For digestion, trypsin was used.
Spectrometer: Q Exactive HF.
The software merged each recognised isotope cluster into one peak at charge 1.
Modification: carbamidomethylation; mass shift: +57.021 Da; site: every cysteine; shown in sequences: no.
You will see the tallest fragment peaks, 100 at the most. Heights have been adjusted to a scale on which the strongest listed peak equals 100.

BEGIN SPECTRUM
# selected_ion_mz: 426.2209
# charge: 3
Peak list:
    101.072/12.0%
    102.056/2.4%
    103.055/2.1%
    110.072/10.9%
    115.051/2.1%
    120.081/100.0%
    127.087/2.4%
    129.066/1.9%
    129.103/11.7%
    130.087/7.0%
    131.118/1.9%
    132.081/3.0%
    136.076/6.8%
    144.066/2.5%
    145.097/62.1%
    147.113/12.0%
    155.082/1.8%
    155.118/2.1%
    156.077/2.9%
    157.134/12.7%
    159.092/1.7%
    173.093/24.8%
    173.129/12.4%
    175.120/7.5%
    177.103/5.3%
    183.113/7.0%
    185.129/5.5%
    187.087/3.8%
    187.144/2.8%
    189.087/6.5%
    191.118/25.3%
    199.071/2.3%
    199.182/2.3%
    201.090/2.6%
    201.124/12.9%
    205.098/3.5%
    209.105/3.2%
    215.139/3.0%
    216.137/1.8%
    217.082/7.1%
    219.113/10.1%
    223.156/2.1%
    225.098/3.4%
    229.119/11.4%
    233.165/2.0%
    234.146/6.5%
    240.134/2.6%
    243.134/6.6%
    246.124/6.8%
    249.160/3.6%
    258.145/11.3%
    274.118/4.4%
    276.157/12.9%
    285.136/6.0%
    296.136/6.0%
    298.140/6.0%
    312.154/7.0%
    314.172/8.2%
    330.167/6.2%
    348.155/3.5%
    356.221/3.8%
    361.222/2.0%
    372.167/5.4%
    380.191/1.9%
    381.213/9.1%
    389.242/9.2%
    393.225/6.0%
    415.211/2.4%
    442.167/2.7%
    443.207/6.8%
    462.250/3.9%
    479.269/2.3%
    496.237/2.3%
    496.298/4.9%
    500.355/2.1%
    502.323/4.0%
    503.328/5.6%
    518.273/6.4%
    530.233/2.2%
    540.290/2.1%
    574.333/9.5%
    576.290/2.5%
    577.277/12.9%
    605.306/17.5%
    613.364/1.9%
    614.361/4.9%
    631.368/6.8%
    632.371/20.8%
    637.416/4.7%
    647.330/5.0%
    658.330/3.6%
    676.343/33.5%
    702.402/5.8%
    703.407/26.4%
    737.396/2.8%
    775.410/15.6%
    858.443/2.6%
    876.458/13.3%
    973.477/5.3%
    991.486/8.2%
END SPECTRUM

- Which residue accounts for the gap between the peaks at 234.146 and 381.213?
  Gap of 147.067 observed, consistent with residue mass 147.068 for phenylalanine (F).

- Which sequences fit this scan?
  TALDTVASHFSK (confidence 99%)

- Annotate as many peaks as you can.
  immonium F = 120.08 | a2 = 145.10 | y6 = 676.34 | b2 = 173.09 | y5 = 605.31 | y7 = 775.41 | y8 = 876.46 | internal-TV = 201.12 | internal-AL-CO = 157.13 | internal-TV-CO = 173.13 | y1 = 147.11 | y1-H2O = 129.10 | internal-LD = 229.12 | internal-VAS = 258.15 | immonium H = 110.07 | y3 = 381.21 | y9 = 991.49 | internal-DT = 217.08 | internal-LDT-H2O = 312.15 | internal-TV-H2O = 183.11 | y1-NH3 = 130.09 | internal-ASHF = 443.21 | internal-DT-CO = 189.09 | y2 = 234.15 | y4 = 518.27 | internal-LDT = 330.17 | internal-ASH = 296.14 | internal-HF = 285.14 | internal-AL = 185.13 | internal-SHF = 372.17 | y9-H2O = 973.48 | y6-H2O = 658.33 | internal-SH = 225.10 | y8-H2O = 858.44 | internal-VAS-H2O = 240.13 | internal-DT-H2O = 199.07 | y2-H2O = 216.14 | b2-H2O = 155.08

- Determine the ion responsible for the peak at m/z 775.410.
  Peak m/z 775.410 -> y7: the last 7 residues (VASHFSK), charge 1+.